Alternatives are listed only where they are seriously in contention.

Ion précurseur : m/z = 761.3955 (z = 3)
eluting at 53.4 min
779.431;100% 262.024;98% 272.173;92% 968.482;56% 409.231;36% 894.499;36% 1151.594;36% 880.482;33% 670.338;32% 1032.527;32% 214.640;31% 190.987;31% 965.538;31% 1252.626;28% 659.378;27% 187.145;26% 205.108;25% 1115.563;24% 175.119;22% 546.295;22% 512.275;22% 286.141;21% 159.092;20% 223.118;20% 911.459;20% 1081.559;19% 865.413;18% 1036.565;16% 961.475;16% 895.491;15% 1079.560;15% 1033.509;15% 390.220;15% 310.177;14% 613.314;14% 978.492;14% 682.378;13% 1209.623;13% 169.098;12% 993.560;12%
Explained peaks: 187.15 -> a2; 286.14 -> internal AVD; 512.28 -> b5-NH3; 613.31 -> b6-NH3; 894.50 -> y7; 961.48 -> b9; 965.54 -> y8; 1032.53 -> b10; 1036.57 -> y9; 1151.59 -> y10
ID: TLKGETTTEAVDAATAEKVFK[Lactyl] (0.25); or TLKGETTTEAVDAATAEK[Lactyl]VFK (0.15); or none of these (0.60)
Too few site-determining ions to place the modification firmly.
Measured neutral mass: 2281.165 Da

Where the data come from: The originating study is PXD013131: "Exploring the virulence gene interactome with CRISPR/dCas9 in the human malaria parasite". Sampled organism(s): Plasmodium falciparum 3D7. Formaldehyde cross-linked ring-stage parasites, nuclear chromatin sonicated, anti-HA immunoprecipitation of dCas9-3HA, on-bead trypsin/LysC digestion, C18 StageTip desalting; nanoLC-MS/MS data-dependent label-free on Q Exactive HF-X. Experimental condition: strain: 3D7. The enzyme used for digestion was trypsin. Instrument used: Q Exactive HF-X. Fragmentation used: HCD.